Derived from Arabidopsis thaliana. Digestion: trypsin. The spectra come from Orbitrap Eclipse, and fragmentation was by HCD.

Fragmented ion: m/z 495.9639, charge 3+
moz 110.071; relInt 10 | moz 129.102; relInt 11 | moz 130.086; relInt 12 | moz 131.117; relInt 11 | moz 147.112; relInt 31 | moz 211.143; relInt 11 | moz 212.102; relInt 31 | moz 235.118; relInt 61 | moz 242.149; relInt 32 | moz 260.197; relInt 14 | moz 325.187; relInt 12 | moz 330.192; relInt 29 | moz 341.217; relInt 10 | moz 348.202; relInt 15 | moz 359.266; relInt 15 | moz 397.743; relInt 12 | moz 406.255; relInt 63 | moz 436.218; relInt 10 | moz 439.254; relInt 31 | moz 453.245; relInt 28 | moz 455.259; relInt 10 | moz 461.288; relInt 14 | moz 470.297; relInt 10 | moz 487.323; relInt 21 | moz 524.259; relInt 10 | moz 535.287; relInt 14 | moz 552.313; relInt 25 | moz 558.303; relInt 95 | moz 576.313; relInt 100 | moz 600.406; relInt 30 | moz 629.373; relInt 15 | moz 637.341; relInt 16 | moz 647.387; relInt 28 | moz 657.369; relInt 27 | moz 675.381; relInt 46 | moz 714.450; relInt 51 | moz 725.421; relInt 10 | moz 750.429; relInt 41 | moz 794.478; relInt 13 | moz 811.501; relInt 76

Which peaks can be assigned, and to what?
110.07 = immonium H | 129.10 = y1-H2O | 130.09 = y1-NH3 | 147.11 = y1 | 211.14 = int PL | 212.10 = int PN | 235.12 = b2 | 242.15 = int LQ | 260.20 = y2 | 325.19 = int PNL | 330.19 = b3-H2O | 341.22 = int LQV | 348.20 = b3 | 359.27 = y3 | 397.74 = y7-NH3^2 | 406.26 = y7^2 | 439.25 = int PLID | 453.25 = int PNLQ | 455.26 = int NLQV | 461.29 = b4 | 470.30 = y4-NH3 | 487.32 = y4 | 552.31 = int PNLQV | 558.30 = b5-H2O | 576.31 = b5 | 600.41 = y5 | 647.39 = a6 | 657.37 = b6-H2O | 675.38 = b6 | 714.45 = y6 | 794.48 = y7-NH3 | 811.50 = y7

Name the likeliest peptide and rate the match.
HPLIDVPNLQVIK
Conf.: near certain

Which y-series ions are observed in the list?
y1, y2, y3, y4, y5, y6 and y7.

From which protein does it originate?
Small ribosomal subunit protein eS10z (RPS10A, Q9SW09), residues 32 to 44 (not unique: other genes encoding it, 5).

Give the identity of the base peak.
The annotation at m/z 576.313 is b5, which stands for the first 5 residues (HPLID), charge 1+.

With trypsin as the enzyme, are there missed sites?
Zero missed sites.